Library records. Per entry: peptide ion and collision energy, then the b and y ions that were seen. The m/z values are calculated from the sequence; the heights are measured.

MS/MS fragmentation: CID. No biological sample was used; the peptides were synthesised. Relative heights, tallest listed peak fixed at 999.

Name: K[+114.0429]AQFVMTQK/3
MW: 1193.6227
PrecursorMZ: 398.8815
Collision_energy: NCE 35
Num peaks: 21
147.113 10 y1
221.624 30 b3^2
254.133 130 y4^2
275.171 10 y2
295.158 60 b4^2
303.668 80 y5^2
314.182 80 b2
344.692 699 b5^2
376.219 160 y3
377.202 130 y6^2
410.213 60 b6^2
441.231 20 y7^2
442.241 90 b3
460.737 30 b7^2
476.750 10 y8^2
507.260 999 y4
524.766 40 b8^2
589.309 310 b4
606.328 80 y5
688.378 80 b5
753.396 50 y6

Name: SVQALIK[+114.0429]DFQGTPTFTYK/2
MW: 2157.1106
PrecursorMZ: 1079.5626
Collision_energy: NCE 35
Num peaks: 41
310.176 20 y2
386.203 90 b4
411.224 150 y3
499.287 170 b5
558.292 110 y4
558.806 20 b9^2
595.298 30 y10^2
612.372 180 b6
622.835 20 b10^2
659.340 30 y5
750.396 30 b13^2
756.393 999 y6
773.880 60 y12^2
800.920 10 b14^2
830.422 60 y13^2
854.509 160 b7
857.440 190 y7
874.454 10 b15^2
886.965 90 y14^2
914.462 649 y8
922.483 160 y15^2
924.978 20 b16^2
969.536 220 b8
986.512 90 y16^2
1006.510 30 b17^2
1036.047 80 y17^2
1042.520 200 y9
1116.605 100 b9
1189.589 330 y10
1244.663 260 b10
1301.685 90 b11
1304.616 589 y11
1402.733 370 b12
1499.785 10 b13
1546.754 669 y12
1600.833 50 b14
1659.838 270 y13
1747.901 100 b15
1772.922 70 y14
1843.959 20 y15
1848.949 80 b16

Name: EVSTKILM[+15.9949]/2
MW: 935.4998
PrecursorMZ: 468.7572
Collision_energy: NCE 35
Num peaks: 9
166.053 932 y1
229.118 200 b2
279.137 733 y2
354.702 999 y6^2
392.221 333 y3
520.316 466 y4
621.364 200 y5
708.396 866 y6
771.461 133 b7

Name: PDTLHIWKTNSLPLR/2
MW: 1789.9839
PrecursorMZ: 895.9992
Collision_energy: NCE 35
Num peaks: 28
314.135 30 b3
385.256 130 y3
427.219 30 b4
464.782 30 y8^2
498.340 50 y4
564.278 280 b5
585.372 210 y5
614.364 20 y10^2
677.362 420 b6
682.893 130 y11^2
699.415 100 y6
739.436 70 y12^2
752.401 10 b13^2
789.959 999 y13^2
800.462 390 y7
808.943 60 b14^2
847.473 130 y14^2
863.441 220 b7
928.557 320 y8
991.536 80 b8
1092.584 30 b9
1114.637 999 y9
1206.627 40 b10
1227.721 390 y10
1293.659 30 b11
1364.780 170 y11
1406.743 140 b12
1616.880 40 b14

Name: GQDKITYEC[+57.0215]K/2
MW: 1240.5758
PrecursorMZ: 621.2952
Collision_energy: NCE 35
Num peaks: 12
271.650 40 b5^2
307.143 539 y2
429.209 40 b4
436.186 310 y3
468.227 20 b8^2
542.293 220 b5
592.784 300 y9^2
599.249 999 y4
643.341 450 b6
806.404 350 b7
935.447 360 b8
1095.478 140 b9

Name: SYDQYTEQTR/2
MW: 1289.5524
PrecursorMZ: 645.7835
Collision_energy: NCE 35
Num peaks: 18
251.103 240 b2
276.167 230 y2
366.130 210 b3
404.225 220 y3
463.222 50 y7^2
494.188 210 b4
520.736 290 y8^2
533.268 440 y4
602.267 80 y9^2
634.315 999 y5
657.251 230 b5
758.299 140 b6
797.379 769 y6
887.342 110 b7
925.437 320 y7
1015.400 190 b8
1040.464 699 y8
1116.448 110 b9

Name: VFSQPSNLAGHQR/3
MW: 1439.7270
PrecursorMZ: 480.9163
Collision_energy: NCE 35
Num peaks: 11
220.622 10 y3^2
247.144 100 b2
334.176 10 b3
441.731 40 y8^2
462.235 20 b4
490.257 180 y9^2
497.258 20 y4
554.286 30 y10^2
568.295 20 y5
597.802 999 y11^2
671.337 110 y12^2

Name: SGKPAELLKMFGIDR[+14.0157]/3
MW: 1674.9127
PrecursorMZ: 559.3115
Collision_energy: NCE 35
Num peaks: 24
189.135 30 y1
273.156 20 b3
376.692 10 y6^2
398.732 10 b8^2
417.246 20 y3
441.246 50 b5
462.779 10 b9^2
474.267 110 y4
497.281 20 y8^2
528.299 80 b10^2
553.823 60 y9^2
570.288 30 b6
601.834 40 b11^2
618.344 10 y10^2
621.336 150 y5
653.863 20 y11^2
683.372 40 b7
702.389 999 y12^2
744.400 60 b14^2
752.376 180 y6
766.437 20 y13^2
796.456 110 b8
880.471 40 y7
924.551 40 b9

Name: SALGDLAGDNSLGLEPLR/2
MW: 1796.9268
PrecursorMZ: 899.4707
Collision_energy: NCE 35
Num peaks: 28
385.256 599 y3
444.209 60 b5
514.298 629 y4
557.293 90 b6
627.382 110 y5
628.330 230 b7
677.870 20 y13^2
684.404 679 y6
685.352 200 b8
763.894 80 y15^2
797.488 170 y7
800.378 110 b9
820.436 260 y16^2
884.520 160 y8
914.421 30 b10
998.563 210 y9
1001.453 90 b11
1113.590 160 y10
1114.537 240 b12
1170.611 999 y11
1171.559 450 b13
1241.648 549 y12
1284.643 290 b14
1354.733 130 y13
1413.686 430 b15
1469.759 30 y14
1526.781 30 y15
1623.822 60 b17

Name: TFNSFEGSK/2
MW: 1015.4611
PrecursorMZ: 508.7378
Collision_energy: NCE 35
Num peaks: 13
249.123 340 b2
291.166 50 y3
363.166 20 b3
384.680 20 y7^2
420.209 40 y4
450.198 30 b4
458.214 50 y8^2
567.277 90 y5
654.309 180 y6
726.309 30 b6
768.352 999 y7
870.363 10 b8
915.421 10 y8

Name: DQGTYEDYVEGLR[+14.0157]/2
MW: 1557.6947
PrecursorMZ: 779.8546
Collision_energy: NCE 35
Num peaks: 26
244.093 110 b2
301.114 70 b3
302.219 50 y2
359.240 300 y3
402.162 200 b4
433.224 50 y7^2
488.283 529 y4
565.225 150 b5
579.277 50 y9^2
587.351 410 y5
629.801 50 y10^2
658.312 210 y11^2
694.268 260 b6
722.341 170 y12^2
750.414 380 y6
809.295 140 b7
865.441 629 y7
972.358 160 b8
994.484 949 y8
1071.427 230 b9
1157.547 999 y9
1200.469 200 b10
1257.491 40 b11
1258.595 200 y10
1315.616 849 y11
1370.575 190 b12

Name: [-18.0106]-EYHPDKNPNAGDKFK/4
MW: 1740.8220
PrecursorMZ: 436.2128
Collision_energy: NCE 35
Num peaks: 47
147.113 40 y1
198.780 10 y5^3
211.642 140 y3^2
260.473 10 y7^3
269.155 20 y4^2
275.103 20 b2
289.465 20 b7^3
292.824 140 y8^3
294.181 110 y2
297.666 90 y5^2
312.624 20 b5^2
321.815 10 b8^3
330.838 100 y9^3
333.184 120 y6^2
359.830 180 b9^3
373.537 200 y10^3
376.672 30 b6^2
383.509 30 b10^3
390.206 50 y7^2
402.516 50 b11^3
412.162 869 b3
422.276 90 y3
438.732 180 y8^2
444.230 999 y12^3
482.220 40 b8^2
483.557 20 b13^3
489.916 110 y13^3
495.754 140 y9^2
509.214 20 b4
532.579 120 b14^3
537.303 110 y4
539.241 380 b9^2
544.271 10 y14^3
559.801 80 y10^2
574.760 60 b10^2
594.325 290 y5
603.270 30 b11^2
617.315 70 y11^2
624.241 170 b5
660.784 100 b12^2
665.362 190 y6
724.831 40 b13^2
734.371 20 y13^2
752.336 260 b6
779.405 50 y7
866.379 20 b7
876.457 20 y8

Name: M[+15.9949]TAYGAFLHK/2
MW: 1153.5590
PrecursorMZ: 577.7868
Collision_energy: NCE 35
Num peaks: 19
249.090 500 b2
284.172 110 y2
320.127 210 b3
336.695 10 y6^2
397.256 90 y3
453.745 140 y8^2
483.191 180 b4
504.734 60 b9^2
540.212 30 b5
544.324 200 y4
611.249 30 b6
615.361 90 y5
672.383 699 y6
758.318 40 b7
835.446 999 y7
871.402 60 b8
906.483 579 y8
1007.531 70 y9
1008.461 230 b9